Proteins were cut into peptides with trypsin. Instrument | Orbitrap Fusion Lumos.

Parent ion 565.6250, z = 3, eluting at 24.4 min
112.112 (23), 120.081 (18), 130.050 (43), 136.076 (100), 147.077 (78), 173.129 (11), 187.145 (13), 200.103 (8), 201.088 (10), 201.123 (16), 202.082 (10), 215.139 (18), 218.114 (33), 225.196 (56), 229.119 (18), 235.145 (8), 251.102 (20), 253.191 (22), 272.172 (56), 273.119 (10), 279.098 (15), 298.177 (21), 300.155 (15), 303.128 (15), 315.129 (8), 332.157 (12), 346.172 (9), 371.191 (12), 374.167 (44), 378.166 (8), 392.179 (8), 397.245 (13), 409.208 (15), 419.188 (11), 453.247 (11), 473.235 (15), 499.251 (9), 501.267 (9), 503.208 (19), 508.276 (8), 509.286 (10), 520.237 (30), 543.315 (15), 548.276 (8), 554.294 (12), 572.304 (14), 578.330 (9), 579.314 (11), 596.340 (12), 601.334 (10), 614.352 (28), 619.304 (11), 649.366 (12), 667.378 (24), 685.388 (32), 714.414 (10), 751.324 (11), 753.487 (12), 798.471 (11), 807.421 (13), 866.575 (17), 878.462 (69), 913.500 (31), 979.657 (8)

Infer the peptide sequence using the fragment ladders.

Converting the precursor at m/z 565.6250 (3+) to neutral mass gives 1693.853 Da.

y ladder from the C-terminus, baseline water + proton = 19.018:
y1 147.077: +128.059 = Q
y2 218.114: +71.037 = A
y3 332.157: +114.043 = N
y4 419.188: +87.031 = S
y5 520.237: +101.049 = T
y6 619.304: +99.067 = V
Last y -> MH+ (whole peptide): 1075.56 = an unassigned stretch

b-ion series, N-terminus onward, starting at 1.007 (a proton):
b2 215.139: +214.132 = a gap that may be L/I + T (this step gives no order)
b(n) 543.315: +328.176 = an unassigned stretch
b(n) 614.352: +71.037 = A
b(n) 685.388: +71.036 = A
b(n) 798.471: +113.083 = L/I
b(n) 913.500: +115.029 = D

From b 913.500, y 619.304 and the neutral mass: 163.06 = Y

These steps get as far as [214.132][328.176]AALDYVTSNAQ, leaving the gaps open. Leu and Ile weigh the same, so both are written L.

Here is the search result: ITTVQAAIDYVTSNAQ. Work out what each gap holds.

214.132 = IT (calculated 214.132)
328.176 = TVQ (calculated 328.175)
Its calculated mass is 1693.852 Da, and the precursor gives 1693.853.

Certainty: almost certain, 99%
Peak annotations:
y1 147.077
y2 218.114
y3 332.157
y4 419.188
y5 520.237
y6 619.304
b2 215.139
b5 543.315
b6 614.352
b7 685.388
b8 798.471
b9 913.500
y1-NH3 130.050
y2-H2O 200.103
y2-NH3 201.088
y3-NH3 315.129
y5-NH3 503.208
b3-H2O 298.177
b4-H2O 397.245
b6-H2O 596.340
b7-H2O 667.378
a2 187.145
int(TV-CO) 173.129
int(TV) 201.123
int(SN) 202.082
int(ID) 229.119
int(DY-CO) 251.102
int(SNA) 273.119
int(DY) 279.098
int(AID) 300.155
int(TSN) 303.128
int(AAID) 371.191
int(TSNA) 374.167
int(DYV) 378.166
imm Y 136.076
Apparently also in the isolation window: KVIILEGILLLTDPR [z=3] - y2 272.172, y5 601.334, y6 714.414, b7 753.487, b8 866.575, b9 979.657